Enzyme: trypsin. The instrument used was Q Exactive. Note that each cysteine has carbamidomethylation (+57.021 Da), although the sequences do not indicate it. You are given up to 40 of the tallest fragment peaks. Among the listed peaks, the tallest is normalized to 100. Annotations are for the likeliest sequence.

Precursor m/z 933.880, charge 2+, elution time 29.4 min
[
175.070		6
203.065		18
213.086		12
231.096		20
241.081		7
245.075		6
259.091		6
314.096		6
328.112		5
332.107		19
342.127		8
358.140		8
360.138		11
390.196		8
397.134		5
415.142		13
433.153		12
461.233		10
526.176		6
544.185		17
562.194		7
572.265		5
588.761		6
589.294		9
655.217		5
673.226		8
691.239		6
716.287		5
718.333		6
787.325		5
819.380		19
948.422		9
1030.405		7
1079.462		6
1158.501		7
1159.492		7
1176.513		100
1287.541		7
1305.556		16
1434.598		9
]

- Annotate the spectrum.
  390.196 [y3 +NEK], 461.233 [y4 +A], 589.294 [y5 +Q], 718.333 [y6 +E], 819.380 [y7 +T], 948.422 [y8 +E], 1079.462 [y9 +M], 1176.513 [y10 +P], 588.761 [y10++], 1305.556 [y11 +E], 1434.598 [y12 +E], 203.065 [b2 +SD], 332.107 [b3 +E], 433.153 [b4 +T], 562.194 [b5 +E], 691.239 [b6 +E], 572.265 [y5-NH3], 1158.501 [y10-H2O], 1159.492 [y10-NH3], 1287.541 [y11-H2O], 314.096 [b3-H2O], 415.142 [b4-H2O], 544.185 [b5-H2O], 673.226 [b6-H2O], 175.070 [a2], 213.086 [internal ET-H2O], 231.096 [internal ET], 241.081 [internal EE-H2O], 245.075 [internal DE], 259.091 [internal EE], 342.127 [internal ETE-H2O], 358.140 [internal EPM], 360.138 [internal ETE], 716.287 [internal PMETEQ]

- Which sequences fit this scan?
  1) SDETEEPMETEQANEK	almost certain

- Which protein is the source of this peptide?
  Heat shock protein 4b (HSPA4, A0A671WZR4), residues 503 to 518.

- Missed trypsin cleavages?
  No.

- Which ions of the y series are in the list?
  y3, y4, y5, y6, y7, y8, y9, y10, y11 and y12.

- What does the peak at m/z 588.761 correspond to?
  The ion y10++ gives the peak at m/z 588.761; it corresponds to the last 10 residues (PMETEQANEK), charge 2+.